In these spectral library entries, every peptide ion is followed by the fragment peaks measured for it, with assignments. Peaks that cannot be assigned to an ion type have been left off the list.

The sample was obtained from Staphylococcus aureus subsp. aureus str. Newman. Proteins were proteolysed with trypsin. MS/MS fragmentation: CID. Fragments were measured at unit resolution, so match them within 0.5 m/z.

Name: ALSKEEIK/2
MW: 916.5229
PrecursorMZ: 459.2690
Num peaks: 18
147.1 7 y1
157.1 16 a2
185.1 8 b2
242.1 6 y2-H2O
260.2 53 y2
367.2 42 y6^2+
371.3 4 y3-H2O
423.7 23 y7^2+
450.1 60 precursor-H2O^2+
518.3 15 y4
529.4 5 b5
640.4 12 b6-H2O
646.4 11 y5
658.4 90 b6
715.4 8 y6-H2O
733.4 100 y6
734.6 6 y6 M+1
771.5 22 b7
Est. probability: 99%

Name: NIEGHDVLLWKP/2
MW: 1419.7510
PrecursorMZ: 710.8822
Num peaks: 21
244.1 7 y2
430.3 6 y3
534.3 6 b5-NH3
551.3 6 b5
588.5 9 y10-H2O^2+
597.5 11 y10^2+
702.2 23 precursor-H2O^2+
765.4 7 b7
861.6 9 b8-NH3
870.6 7 y7
878.5 19 b8
879.5 10 b8 M+1
974.6 7 b9-NH3
991.5 64 b9
992.6 24 b9 M+1
1064.8 8 y9
1160.7 6 b10-NH3
1177.6 100 b10
1178.7 62 b10 M+1
1193.7 12 y10
1194.8 6 y10 M+1
Est. probability: 99%

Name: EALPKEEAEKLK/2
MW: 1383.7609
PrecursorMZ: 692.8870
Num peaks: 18
388.4 3 y3
536.4 47 y9^2+
588.4 5 y5
592.8 11 y10^2+
610.9 10 b11-H2O^2+
619.8 9 b11^2+ or y11-H2O^2+
628.6 16 y11^2+
650.5 3 b6-H2O
684.0 100 precursor-H2O^2+
717.5 4 y6
797.4 2 b7
846.6 11 y7
997.6 4 b9
1071.7 30 y9
1072.6 5 y9 M+1
1107.6 3 b10-H2O
1125.6 3 b10
1220.8 3 b11-H2O
Est. probability: 99%